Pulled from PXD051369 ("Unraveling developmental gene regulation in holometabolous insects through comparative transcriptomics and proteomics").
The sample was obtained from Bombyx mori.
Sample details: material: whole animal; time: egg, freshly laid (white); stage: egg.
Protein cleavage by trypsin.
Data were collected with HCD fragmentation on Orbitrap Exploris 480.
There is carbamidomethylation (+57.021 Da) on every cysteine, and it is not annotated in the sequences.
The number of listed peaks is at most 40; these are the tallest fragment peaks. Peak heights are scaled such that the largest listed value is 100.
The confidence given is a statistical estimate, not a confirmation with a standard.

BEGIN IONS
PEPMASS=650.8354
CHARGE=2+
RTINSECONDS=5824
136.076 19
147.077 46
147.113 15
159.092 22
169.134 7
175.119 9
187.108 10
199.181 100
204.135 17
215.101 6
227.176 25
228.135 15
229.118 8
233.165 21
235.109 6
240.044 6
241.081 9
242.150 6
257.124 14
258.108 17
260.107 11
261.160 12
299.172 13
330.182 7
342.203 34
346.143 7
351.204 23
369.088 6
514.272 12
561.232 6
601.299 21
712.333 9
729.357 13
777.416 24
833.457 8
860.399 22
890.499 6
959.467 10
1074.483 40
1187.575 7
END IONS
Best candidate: IIDVMQSYFGK (prob. 99%)
Chemical formula: C60H93N13O17S
Precursor error: +2.3 ppm
Bond coverage: 10 of 10
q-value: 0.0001
From protein: MHD domain-containing protein (A0A8R2LWQ7)
Residues the ladder does not order: none
Assignments:
147.113 → y1
204.135 → y2
351.204 → y3
514.272 → y4
601.299 → y5
729.357 → y6
860.399 → y7
959.467 → y8
1187.575 → y10
227.176 → b2
342.203 → b3
187.108 → y2-NH3
712.333 → y6-NH3
199.181 → a2
215.101 → internal DV
229.118 → internal ID
260.107 → internal MQ
346.143 → internal DVM
136.076 → imm. Y